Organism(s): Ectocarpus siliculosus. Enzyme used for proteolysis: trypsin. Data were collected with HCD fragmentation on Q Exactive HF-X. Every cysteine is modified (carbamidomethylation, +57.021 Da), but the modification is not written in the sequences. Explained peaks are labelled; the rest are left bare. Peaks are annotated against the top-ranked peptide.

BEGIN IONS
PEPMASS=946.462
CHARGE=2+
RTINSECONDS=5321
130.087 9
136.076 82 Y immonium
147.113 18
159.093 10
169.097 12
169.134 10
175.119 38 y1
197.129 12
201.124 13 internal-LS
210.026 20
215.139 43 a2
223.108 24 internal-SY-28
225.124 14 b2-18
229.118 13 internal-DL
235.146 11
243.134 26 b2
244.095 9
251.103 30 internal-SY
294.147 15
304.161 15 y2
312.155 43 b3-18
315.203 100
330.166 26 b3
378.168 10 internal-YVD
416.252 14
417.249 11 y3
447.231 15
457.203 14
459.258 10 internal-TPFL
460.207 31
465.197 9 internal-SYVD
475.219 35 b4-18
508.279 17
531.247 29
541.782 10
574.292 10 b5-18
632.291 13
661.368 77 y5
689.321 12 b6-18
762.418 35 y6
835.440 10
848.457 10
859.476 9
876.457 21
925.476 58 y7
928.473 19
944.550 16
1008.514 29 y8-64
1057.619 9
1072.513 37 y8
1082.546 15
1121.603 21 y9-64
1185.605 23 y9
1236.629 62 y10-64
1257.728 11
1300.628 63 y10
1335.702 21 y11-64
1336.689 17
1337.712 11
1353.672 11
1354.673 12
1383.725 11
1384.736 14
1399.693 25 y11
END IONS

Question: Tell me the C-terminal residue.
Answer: Arginine (R)

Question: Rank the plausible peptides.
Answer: ELSYVDLM[Oxidation]YTPFLER
Conf.: 99%

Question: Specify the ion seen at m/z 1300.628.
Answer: The signal at m/z 1300.628 corresponds to y10, namely the last 10 residues (DLMYTPFLER), charge 1+.

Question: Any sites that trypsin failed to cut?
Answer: It has none.